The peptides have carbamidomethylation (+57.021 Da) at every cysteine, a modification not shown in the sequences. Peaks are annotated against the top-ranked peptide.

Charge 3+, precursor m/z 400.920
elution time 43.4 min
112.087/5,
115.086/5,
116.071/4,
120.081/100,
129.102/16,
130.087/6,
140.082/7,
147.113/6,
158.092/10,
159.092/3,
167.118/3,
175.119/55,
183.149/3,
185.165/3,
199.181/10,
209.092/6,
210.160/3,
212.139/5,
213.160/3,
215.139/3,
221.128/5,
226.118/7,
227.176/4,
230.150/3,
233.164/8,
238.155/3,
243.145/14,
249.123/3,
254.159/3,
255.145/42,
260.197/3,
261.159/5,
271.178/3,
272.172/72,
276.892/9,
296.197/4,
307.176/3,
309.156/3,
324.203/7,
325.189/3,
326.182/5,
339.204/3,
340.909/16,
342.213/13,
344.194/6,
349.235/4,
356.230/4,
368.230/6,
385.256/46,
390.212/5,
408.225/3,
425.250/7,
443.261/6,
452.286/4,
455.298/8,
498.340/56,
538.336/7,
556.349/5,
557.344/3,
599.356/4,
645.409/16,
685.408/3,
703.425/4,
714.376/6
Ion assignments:
  112.087 imm. R-NH3
  120.081 imm. F
  158.092 y1-NH3
  175.119 y1
  185.165 int VL-CO
  199.181 int LL-CO
  213.160 int VL
  215.139 int LT
  221.128 int TF-CO
  226.118 b2-NH3
  227.176 int LL
  233.164 int FL-CO
  243.145 b2
  249.123 int TF
  254.159 y2-H2O
  255.145 y2-NH3
  261.159 int FL
  272.172 y2
  324.203 b3-H2O
  325.189 b3-NH3
  342.213 b3
  368.230 y3-NH3
  385.256 y3
  455.298 b4
  498.340 y4
  538.336 b5-H2O
  556.349 b5
  645.409 y5
  685.408 b6-H2O
Peptide: NKVLTFLLPR, secure, 99%
Calculated mass: 1199.7390 Da
Explained intensity: 75%
Bonds covered: 8 of 9
Residues whose order the peaks leave open: N1-K2

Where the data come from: Experimental condition: run type: standard. The spectra were recorded with HCD fragmentation. Material: synthetic peptides.